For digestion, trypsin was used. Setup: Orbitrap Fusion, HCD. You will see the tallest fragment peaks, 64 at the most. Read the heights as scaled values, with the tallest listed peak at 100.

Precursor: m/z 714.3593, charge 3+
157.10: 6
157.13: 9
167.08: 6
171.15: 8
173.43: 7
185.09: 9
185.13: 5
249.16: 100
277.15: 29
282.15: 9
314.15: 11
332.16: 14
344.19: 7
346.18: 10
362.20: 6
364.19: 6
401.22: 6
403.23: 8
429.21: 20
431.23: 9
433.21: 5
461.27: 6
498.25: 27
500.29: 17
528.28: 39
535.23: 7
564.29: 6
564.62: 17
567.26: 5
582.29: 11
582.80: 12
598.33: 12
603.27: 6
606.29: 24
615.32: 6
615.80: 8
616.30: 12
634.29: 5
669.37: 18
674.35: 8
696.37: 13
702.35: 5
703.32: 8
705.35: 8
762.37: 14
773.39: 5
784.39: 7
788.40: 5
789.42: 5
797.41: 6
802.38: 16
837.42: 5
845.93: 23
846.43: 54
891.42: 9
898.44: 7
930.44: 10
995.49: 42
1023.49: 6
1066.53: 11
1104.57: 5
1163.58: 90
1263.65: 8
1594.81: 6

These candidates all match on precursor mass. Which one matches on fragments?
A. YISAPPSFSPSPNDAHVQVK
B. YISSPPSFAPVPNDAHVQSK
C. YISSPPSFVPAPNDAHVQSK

Option: C; peptide: YISSPPSFVPAPNDAHVQSK.

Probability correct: 99%
Annotated peaks:
y3 362.20
y4 461.27
y5 598.33
y6 669.37
y7 784.39
y8 898.44
y9 995.49
y9++ 498.25
y10 1066.53
y11 1163.58
y11++ 582.29
y15++ 797.41
y16++ 845.93
b2 277.15
b3 364.19
y3-H2O 344.19
y15-H2O++ 788.40
y16-NH3++ 837.42
b3-H2O 346.18
b4-H2O 433.21
a2 249.16
SP-CO internal 157.10
SP-H2O internal 167.08
SP internal 185.09
SPP internal 282.15
PSF-H2O internal 314.15
PSF internal 332.16
PPSF internal 429.21
PSFV internal 431.23
PPSFV internal 528.28
PNDAH internal 535.23
PNDAHV internal 634.29
y11++ isotope 582.80